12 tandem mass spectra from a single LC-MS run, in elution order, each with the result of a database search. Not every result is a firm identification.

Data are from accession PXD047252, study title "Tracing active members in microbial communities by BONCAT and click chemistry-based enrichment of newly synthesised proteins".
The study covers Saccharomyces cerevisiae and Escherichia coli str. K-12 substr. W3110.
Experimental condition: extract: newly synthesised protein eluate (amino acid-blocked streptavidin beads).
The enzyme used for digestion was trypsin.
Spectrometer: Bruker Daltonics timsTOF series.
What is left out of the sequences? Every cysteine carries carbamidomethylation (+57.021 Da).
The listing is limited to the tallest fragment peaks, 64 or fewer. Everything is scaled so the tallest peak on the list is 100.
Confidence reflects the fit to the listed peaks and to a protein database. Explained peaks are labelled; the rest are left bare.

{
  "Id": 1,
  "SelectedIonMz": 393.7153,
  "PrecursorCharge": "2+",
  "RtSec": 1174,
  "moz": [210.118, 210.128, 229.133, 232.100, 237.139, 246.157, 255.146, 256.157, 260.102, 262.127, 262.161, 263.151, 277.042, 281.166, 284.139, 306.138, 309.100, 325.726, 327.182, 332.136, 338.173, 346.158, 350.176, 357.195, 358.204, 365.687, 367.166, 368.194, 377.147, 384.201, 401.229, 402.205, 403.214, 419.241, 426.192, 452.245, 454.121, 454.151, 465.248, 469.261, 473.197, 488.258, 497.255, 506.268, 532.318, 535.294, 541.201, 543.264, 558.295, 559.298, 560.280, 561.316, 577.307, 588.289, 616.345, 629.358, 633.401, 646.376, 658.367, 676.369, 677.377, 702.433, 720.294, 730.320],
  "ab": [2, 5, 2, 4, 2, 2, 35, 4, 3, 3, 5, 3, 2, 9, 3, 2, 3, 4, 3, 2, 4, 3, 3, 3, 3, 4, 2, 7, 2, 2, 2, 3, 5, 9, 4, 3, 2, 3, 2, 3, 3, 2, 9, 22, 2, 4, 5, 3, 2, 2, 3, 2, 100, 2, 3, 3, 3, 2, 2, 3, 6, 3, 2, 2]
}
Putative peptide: unidentified

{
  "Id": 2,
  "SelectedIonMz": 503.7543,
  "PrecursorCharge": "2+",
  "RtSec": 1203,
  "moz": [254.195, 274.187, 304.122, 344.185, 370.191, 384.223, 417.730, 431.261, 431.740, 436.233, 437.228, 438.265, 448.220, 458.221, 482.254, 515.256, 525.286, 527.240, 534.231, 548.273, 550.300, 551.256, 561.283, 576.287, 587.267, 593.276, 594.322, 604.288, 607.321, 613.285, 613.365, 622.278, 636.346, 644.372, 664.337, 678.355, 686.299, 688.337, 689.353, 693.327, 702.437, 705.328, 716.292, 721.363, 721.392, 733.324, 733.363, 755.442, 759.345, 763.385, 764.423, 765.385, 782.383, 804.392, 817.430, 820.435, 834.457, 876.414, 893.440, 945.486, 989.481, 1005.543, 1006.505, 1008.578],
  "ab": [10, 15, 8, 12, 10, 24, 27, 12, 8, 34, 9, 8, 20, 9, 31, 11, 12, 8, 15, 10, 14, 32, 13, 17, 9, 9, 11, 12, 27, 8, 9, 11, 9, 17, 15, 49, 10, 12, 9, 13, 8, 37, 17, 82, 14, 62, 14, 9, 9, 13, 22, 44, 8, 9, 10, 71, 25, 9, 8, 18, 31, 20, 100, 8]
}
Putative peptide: no reliable match

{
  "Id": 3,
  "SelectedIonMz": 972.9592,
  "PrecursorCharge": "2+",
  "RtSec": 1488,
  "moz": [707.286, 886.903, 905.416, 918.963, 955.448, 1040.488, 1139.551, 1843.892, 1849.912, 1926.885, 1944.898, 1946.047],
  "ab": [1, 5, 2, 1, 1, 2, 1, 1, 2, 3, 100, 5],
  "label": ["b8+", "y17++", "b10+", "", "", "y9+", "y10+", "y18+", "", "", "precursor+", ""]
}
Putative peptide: TASDSSGTVVDESGFTKEK (prob. 90%)

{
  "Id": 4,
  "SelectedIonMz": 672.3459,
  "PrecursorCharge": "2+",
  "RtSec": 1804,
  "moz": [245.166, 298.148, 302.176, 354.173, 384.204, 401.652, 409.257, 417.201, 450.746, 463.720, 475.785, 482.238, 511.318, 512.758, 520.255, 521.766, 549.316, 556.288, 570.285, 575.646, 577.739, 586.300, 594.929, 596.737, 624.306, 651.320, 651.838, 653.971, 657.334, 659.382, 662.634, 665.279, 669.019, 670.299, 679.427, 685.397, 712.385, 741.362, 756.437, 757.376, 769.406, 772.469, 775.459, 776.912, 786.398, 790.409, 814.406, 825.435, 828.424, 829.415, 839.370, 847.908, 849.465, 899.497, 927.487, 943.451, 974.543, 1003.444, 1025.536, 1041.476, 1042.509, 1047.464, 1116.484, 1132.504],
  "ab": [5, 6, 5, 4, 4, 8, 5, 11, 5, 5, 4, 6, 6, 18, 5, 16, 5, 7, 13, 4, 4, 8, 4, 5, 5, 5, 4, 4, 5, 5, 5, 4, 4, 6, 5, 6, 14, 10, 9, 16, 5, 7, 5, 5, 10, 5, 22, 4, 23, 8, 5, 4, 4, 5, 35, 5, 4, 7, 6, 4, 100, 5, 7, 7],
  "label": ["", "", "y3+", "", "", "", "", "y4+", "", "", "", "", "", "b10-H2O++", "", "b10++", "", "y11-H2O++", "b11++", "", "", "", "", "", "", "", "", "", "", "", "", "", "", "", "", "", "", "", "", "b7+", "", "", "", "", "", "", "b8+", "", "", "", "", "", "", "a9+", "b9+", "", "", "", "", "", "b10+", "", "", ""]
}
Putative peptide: VDVRDATGIDPVS (prob. 60%); anything else (prob. 40%)

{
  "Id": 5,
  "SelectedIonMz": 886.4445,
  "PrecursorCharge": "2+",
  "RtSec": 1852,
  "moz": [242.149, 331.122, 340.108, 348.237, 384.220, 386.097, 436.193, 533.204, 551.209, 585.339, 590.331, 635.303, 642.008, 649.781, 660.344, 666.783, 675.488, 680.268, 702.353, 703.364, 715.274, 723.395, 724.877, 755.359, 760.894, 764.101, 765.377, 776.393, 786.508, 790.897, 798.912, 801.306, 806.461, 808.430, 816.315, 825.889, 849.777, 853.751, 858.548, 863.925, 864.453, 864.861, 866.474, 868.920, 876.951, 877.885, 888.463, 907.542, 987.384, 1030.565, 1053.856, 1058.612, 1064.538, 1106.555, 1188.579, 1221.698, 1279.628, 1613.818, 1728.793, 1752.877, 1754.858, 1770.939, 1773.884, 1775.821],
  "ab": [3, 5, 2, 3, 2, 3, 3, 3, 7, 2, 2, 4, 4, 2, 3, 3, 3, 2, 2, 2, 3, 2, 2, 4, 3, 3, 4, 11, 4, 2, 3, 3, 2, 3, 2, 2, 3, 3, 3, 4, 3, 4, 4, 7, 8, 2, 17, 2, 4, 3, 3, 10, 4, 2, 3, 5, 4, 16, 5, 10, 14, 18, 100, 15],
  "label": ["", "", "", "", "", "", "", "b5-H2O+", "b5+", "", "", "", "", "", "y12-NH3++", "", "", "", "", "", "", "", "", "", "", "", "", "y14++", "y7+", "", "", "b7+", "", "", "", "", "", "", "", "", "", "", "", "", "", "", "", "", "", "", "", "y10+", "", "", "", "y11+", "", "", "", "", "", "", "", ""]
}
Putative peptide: GYSQDYSNAIVEAVKK (prob. 80%); anything else (prob. 20%)

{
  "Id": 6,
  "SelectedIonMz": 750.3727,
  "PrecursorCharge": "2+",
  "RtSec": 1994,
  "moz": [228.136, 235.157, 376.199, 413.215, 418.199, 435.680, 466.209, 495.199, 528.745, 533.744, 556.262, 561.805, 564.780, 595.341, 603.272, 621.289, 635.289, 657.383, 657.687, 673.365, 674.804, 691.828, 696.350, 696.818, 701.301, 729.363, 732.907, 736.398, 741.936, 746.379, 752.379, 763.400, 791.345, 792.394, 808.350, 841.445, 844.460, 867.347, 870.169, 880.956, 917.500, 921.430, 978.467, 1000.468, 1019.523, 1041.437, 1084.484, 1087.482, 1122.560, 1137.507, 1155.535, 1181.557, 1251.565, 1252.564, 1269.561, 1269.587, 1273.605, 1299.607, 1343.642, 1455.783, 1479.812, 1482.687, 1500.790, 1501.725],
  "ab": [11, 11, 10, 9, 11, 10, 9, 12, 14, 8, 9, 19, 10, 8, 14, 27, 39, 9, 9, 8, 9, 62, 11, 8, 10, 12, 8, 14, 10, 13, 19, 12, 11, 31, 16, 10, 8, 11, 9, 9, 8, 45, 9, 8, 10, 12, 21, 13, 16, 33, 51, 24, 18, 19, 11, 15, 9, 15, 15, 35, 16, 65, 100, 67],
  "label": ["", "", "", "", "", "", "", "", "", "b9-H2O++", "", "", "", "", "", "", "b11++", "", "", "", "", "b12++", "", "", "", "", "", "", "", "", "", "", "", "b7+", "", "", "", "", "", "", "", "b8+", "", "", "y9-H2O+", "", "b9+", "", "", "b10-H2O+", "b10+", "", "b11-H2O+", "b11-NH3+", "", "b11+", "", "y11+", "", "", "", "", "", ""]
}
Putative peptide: LSDFKSNEYANLV (prob. 99%)

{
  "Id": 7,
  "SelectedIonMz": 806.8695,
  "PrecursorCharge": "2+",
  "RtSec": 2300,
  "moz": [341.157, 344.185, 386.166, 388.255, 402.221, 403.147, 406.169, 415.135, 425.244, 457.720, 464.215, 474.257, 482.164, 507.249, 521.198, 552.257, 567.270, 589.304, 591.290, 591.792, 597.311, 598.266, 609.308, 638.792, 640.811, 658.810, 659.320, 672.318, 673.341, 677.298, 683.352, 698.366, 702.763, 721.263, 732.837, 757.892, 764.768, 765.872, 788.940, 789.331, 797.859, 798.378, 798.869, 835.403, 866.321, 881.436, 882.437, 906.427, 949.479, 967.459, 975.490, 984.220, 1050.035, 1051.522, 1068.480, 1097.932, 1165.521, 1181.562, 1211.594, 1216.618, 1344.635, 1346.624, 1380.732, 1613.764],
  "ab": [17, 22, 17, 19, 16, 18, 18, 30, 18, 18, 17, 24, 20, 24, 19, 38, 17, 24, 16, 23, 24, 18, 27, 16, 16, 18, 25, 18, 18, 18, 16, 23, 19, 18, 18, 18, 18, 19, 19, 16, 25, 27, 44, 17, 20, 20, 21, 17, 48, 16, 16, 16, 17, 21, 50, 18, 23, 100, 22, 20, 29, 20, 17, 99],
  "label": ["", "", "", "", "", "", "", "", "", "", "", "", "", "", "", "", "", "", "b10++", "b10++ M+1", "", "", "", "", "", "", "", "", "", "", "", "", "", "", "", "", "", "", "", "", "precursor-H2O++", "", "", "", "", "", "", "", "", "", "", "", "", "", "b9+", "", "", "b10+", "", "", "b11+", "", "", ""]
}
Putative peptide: MTPHPVEFELYYS (prob. 30%); anything else (prob. 70%)

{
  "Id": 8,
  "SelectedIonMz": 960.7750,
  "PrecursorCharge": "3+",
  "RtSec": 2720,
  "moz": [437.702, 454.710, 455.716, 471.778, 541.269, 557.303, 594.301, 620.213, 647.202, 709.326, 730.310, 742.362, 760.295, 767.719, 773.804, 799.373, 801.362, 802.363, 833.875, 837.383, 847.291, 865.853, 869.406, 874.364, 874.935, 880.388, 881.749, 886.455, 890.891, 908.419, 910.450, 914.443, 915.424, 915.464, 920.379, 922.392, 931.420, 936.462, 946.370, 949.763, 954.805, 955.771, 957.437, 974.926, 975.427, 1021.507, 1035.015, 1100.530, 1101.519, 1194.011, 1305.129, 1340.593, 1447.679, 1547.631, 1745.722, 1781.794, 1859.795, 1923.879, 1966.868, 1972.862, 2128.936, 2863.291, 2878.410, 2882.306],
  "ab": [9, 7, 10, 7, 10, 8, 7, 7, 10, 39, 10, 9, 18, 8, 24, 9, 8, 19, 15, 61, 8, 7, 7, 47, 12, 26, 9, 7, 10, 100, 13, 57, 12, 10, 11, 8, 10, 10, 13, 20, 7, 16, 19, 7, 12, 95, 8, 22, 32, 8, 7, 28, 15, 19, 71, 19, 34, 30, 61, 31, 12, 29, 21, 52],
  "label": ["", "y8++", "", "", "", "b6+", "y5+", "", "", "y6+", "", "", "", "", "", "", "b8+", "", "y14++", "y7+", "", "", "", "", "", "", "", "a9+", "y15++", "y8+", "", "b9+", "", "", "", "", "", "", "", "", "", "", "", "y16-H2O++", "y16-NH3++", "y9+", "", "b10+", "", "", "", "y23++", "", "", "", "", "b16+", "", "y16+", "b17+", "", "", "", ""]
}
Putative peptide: LSPSTADEIWNECNELLAQDNFSAR (prob. 90%)

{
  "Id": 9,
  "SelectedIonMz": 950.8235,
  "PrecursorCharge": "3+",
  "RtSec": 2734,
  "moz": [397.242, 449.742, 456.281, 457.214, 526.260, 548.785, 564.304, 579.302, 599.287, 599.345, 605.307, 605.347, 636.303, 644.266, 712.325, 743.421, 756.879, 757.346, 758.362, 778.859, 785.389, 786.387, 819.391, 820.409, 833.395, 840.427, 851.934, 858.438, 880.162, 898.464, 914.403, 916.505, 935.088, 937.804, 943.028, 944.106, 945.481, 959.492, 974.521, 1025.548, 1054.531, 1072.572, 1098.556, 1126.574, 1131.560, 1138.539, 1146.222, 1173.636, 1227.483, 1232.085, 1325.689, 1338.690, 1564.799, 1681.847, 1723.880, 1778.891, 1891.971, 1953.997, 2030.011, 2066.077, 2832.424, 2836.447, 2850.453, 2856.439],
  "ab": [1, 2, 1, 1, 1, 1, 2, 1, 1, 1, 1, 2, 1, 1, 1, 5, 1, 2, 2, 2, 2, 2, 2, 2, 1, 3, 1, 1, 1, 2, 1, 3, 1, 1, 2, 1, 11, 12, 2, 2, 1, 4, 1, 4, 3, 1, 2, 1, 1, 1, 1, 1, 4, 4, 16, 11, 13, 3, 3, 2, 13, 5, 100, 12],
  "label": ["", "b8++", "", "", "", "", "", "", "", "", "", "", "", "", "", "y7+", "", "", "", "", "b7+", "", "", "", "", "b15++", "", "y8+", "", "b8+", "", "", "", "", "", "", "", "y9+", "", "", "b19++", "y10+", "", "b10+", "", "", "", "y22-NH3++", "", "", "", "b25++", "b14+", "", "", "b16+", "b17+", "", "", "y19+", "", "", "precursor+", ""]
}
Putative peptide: M[+15.9949]KD[-18.0106]DAIIILDPVNQDVITDGLNNGIR (prob. 20%); M[+15.9949]KDD[-18.0106]AIIILDPVNQDVITDGLNNGIR (prob. 20%); anything else (prob. 60%)
The fragments leave the site open.

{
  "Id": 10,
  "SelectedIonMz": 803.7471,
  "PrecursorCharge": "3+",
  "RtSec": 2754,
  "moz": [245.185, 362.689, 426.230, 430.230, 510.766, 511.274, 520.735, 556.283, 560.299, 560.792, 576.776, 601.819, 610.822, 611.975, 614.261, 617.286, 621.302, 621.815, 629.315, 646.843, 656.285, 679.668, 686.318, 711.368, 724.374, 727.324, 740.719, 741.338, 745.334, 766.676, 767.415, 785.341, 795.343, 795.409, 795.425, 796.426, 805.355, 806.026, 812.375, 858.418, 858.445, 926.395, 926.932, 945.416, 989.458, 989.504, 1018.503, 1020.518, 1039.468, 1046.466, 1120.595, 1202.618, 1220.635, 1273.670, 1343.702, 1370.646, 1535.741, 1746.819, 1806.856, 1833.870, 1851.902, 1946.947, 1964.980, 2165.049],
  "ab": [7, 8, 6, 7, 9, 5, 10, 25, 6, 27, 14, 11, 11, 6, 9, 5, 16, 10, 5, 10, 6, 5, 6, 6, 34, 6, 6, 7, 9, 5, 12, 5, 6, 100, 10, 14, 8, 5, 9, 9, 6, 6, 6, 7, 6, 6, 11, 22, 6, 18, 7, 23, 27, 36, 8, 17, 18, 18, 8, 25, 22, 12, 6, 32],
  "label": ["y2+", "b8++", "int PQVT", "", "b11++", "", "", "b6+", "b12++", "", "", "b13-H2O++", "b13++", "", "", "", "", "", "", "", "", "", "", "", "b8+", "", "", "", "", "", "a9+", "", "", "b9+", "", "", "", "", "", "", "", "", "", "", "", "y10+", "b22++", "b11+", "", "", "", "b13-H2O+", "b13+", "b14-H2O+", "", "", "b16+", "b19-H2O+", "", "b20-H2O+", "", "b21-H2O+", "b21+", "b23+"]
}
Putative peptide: RAAGEAPAAPQVTAEDASASLAELL (prob. 99%)

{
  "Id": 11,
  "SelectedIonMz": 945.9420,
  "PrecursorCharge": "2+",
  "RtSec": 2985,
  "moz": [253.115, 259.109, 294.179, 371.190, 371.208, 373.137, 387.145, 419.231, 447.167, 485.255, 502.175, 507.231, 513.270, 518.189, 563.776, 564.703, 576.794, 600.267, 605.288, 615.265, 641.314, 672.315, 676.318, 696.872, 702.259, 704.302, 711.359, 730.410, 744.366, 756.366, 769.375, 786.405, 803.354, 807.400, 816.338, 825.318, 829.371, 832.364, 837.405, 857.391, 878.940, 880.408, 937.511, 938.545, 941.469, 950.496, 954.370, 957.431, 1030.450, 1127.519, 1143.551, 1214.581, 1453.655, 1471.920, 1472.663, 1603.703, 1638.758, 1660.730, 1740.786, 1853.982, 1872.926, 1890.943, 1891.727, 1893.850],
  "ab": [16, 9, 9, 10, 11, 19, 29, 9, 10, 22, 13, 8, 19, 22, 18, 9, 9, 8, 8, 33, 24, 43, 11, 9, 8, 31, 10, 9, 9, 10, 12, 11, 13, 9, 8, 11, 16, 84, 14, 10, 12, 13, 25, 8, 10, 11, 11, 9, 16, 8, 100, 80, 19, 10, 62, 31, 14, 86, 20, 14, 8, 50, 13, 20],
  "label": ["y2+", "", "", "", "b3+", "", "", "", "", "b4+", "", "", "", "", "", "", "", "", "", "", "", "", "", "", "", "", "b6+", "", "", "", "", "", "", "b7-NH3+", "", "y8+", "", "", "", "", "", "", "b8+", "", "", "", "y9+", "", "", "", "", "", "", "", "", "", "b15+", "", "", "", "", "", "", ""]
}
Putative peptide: WLANPELLEADADAEYA (prob. 80%); anything else (prob. 20%)

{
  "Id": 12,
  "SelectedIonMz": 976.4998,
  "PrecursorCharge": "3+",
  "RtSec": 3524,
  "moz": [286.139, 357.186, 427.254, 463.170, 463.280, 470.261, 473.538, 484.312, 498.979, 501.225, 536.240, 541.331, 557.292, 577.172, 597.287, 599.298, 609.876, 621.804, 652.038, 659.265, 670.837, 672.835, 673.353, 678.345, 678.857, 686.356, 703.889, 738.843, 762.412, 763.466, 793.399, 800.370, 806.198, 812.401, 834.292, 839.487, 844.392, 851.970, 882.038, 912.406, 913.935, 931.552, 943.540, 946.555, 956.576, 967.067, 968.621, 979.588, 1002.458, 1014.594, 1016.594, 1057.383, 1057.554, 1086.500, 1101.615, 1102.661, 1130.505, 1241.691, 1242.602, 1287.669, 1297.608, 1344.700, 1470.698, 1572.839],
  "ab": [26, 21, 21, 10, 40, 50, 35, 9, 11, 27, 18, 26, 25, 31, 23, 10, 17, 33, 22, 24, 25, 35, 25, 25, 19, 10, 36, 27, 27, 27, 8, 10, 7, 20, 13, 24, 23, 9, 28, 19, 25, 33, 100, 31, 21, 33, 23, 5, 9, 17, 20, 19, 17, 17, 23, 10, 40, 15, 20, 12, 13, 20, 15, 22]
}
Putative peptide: unknown